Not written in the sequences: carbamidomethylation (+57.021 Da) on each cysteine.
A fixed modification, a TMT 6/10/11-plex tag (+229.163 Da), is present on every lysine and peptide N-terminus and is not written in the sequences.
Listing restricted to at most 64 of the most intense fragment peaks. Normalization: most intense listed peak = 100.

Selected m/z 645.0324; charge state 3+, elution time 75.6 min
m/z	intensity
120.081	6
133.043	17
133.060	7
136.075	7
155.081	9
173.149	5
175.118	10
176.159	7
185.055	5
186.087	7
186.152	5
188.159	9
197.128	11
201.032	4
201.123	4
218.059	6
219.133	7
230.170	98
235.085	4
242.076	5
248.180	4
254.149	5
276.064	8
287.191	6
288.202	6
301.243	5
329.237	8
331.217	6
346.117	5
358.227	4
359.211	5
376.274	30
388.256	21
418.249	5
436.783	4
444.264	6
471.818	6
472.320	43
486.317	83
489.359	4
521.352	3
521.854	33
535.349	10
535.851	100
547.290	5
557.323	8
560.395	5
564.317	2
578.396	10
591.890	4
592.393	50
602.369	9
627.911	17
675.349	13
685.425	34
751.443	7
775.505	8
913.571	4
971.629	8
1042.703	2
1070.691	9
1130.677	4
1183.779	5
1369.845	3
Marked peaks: imm(C(cam)) (133.043), internal-GQ (186.087), internal-PV (197.128), y2-H2O (201.123), internal-CG (218.059), y2 (219.133), intact tag (230.170), internal-DC (276.064), b1 (331.217), internal-CGQ (346.117), b3^2+ (388.256), b2 (418.249), b4^2+ (436.783), b5^2+ (486.317), b6^2+ (535.851), b7^2+ (592.393), b8^2+ (627.911), b9^2+ (685.425), b3 (775.505), b5 (971.629), a6 (1042.703), b6 (1070.691), b7 (1183.779), b9 (1369.845)
First choice: TSKPVVIADCGQIS [confident, 99%]
PTMs: only the fixed ones; Chemical formula: C78[13C]8H147N19[15N]2O26S; Calculated mass: 1932.0756 Da; Mass error: -0.1 ppm; Backbone bonds with an ion: 10 of 13; Observed mass: 1932.075 Da

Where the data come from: The digestion used trypsin. Instrument: Q Exactive, HCD.